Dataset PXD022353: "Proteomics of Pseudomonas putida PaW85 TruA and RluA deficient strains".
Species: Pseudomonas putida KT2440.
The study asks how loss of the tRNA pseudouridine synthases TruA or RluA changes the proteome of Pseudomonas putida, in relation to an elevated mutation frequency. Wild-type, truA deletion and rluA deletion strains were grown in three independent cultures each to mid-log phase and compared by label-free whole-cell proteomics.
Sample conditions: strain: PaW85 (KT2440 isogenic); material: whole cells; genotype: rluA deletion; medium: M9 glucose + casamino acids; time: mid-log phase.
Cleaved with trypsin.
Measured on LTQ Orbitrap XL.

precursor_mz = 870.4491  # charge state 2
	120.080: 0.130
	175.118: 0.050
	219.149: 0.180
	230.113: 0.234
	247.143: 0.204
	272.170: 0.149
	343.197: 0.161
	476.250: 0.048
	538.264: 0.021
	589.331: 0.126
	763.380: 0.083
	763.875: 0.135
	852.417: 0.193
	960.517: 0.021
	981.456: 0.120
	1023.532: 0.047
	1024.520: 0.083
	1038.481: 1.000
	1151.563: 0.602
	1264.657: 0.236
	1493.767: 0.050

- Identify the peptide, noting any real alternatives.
  FVTQLIGESVQYAER
Certainty: near certain, 99%

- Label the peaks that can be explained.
  120.080 is Imm-F; 175.118 is y1; 219.149 is a2; 230.113 is int(TQ); 247.143 is b2; 343.197 is int(TQL); 476.250 is b4; 538.264 is y4; 589.331 is b5; 852.417 is y7; 981.456 is y8; 1038.481 is y9; 1151.563 is y10; 1264.657 is y11; 1493.767 is y13

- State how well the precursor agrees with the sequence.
  The error is -3.1 ppm, given a calculated m/z of 870.4518.